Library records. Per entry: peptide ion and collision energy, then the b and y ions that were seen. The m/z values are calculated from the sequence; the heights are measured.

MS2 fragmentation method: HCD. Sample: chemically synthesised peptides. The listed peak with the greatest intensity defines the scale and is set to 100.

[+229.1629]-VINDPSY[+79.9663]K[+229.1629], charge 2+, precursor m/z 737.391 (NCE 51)
> 329.239 100 [b1]
> 376.276 26 [y1]
> 442.323 18 [b2]
> 556.366 9 [b3]
> 619.305 5 [y2]
> 671.393 15 [b4]
> 706.337 6 [y3]
> 803.390 10 [y4]

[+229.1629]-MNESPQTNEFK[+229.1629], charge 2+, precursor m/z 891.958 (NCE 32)
> 361.211 57 [b1]
> 376.276 86 [y1]
> 475.254 43 [b2]
> 523.344 71 [y2]
> 604.296 100 [b3]
> 652.387 29 [y3]
> 691.328 100 [b4]
> 766.430 29 [y4]
> 867.477 29 [y5]
> 916.440 29 [b6]
> 1092.589 71 [y7]
> 1179.621 29 [y8]
> 1260.573 14 [b9]

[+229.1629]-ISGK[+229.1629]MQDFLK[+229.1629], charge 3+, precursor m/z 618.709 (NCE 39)
> 343.254 33 [b1]
> 376.276 60 [y1]
> 422.786 11 [b4^2]
> 430.286 11 [b2]
> 487.308 4 [b3]
> 488.307 11 [b5^2]
> 489.360 23 [y2]
> 552.336 12 [b6^2]
> 609.849 100 [b7^2]
> 636.428 53 [y3]
> 683.384 14 [b8^2]
> 712.920 9 [y8^2]
> 739.926 12 [b9^2]
> 751.455 12 [y4]
> 756.436 35 [y9^2]
> 879.514 7 [y5]
> 1010.554 5 [y6]
> 1218.692 4 [b7]

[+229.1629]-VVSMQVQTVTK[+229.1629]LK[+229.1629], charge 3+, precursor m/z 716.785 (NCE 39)
> 329.239 100 [b1]
> 376.276 74 [y1]
> 423.812 11 [y3^2]
> 428.307 63 [b2]
> 474.336 31 [y4^2]
> 489.360 49 [y2]
> 515.339 59 [b3]
> 523.871 16 [y5^2]
> 574.394 22 [y6^2]
> 638.424 23 [y7^2]
> 646.380 47 [b4]
> 687.958 22 [y8^2]
> 751.987 18 [y9^2]
> 774.438 93 [b5]
> 817.507 15 [y10^2]
> 830.497 22 [b11^2]
> 846.618 15 [y3]
> 861.023 21 [y11^2]
> 873.507 41 [b6]
> 887.039 11 [b12^2]
> 910.558 19 [y12^2]
> 947.665 44 [y4]
> 1001.565 15 [b7]
> 1046.734 20 [y5]
> 1147.781 17 [y6]
> 1275.840 12 [y7]
> 1302.729 3 [b10]
> 1374.908 6 [y8]

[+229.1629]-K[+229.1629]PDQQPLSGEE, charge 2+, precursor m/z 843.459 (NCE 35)
> 148.060 3 [y1]
> 277.103 2 [y2]
> 334.124 2 [y3]
> 421.157 7 [y4]
> 528.316 100 [b5^2]
> 576.843 35 [b6^2]
> 587.428 50 [b1]
> 631.293 30 [y6]
> 633.385 39 [b7^2]
> 676.901 16 [b8^2]
> 705.411 8 [b9^2]
> 769.933 14 [b10^2]
> 799.508 29 [b3]
> 927.566 11 [b4]
> 1055.625 25 [b5]
> 1099.490 4 [y10]
> 1265.762 2 [b7]

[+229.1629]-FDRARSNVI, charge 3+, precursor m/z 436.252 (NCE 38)
> 132.102 71 [y1]
> 231.170 14 [y2]
> 324.687 38 [b3^2]
> 377.239 24 [b1]
> 408.246 86 [y7^2]
> 438.256 10 [b5^2]
> 465.759 10 [y8^2]
> 481.772 29 [b6^2]
> 492.266 100 [b2]
> 538.794 43 [b7^2]
> 588.346 10 [y5]
> 659.383 24 [y6]

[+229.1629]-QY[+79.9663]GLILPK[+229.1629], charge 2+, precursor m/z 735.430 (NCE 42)
> 358.229 29 [b1]
> 376.276 23 [y1]
> 473.328 100 [y2]
> 586.413 15 [y3]
> 601.258 7 [b2]
> 658.280 14 [b3]
> 699.497 3 [y4]
> 771.364 30 [b4]
> 869.602 2 [y6]
> 884.448 21 [b5]
> 997.532 9 [b6]

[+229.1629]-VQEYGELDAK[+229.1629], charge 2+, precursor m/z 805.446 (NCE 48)
> 329.239 100 [b1]
> 376.276 36 [y1]
> 447.313 71 [y2]
> 457.297 78 [b2]
> 562.340 16 [y3]
> 586.340 50 [b3]
> 675.424 10 [y4]
> 749.403 11 [b4]
> 806.425 10 [b5]
> 861.488 7 [y6]
> 935.467 12 [b6]
> 1048.551 5 [b7]
> 1163.578 6 [b8]

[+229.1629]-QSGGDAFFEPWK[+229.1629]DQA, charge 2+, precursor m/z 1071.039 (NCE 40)
> 358.229 65 [b1]
> 445.261 22 [b2]
> 502.282 12 [b3]
> 559.304 9 [b4]
> 674.331 100 [b5]
> 690.398 26 [y4]
> 745.368 42 [b6]
> 876.478 7 [y5]
> 892.436 37 [b7]
> 973.530 38 [y6]
> 1039.505 15 [b8]
> 1102.573 4 [y7]
> 1168.547 15 [b9]
> 1249.641 3 [y8]

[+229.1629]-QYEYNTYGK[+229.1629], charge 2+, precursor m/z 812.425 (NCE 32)
> 358.229 100 [b1]
> 376.276 28 [y1]
> 433.297 63 [y2]
> 521.292 40 [b2]
> 596.361 43 [y3]
> 650.335 73 [b3]
> 697.408 36 [y4]
> 811.451 40 [y5]
> 813.398 36 [b4]
> 927.441 39 [b5]
> 974.514 56 [y6]
> 1028.489 28 [b6]
> 1103.557 39 [y7]
> 1191.552 21 [b7]
> 1248.573 16 [b8]
> 1266.620 76 [y8]

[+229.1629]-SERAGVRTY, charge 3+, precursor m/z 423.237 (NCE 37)
> 182.081 43 [y1]
> 283.129 22 [y2]
> 301.677 46 [b3^2]
> 317.202 42 [b1]
> 337.195 4 [b4^2]
> 365.706 36 [b5^2]
> 411.733 21 [y7^2]
> 415.240 47 [b6^2]
> 439.230 28 [y3]
> 446.245 79 [b2]
> 476.254 15 [y8^2]
> 493.291 3 [b7^2]
> 538.298 24 [y4]
> 595.320 100 [y5]
> 666.357 81 [y6]
> 730.405 4 [b5]
> 829.473 6 [b6]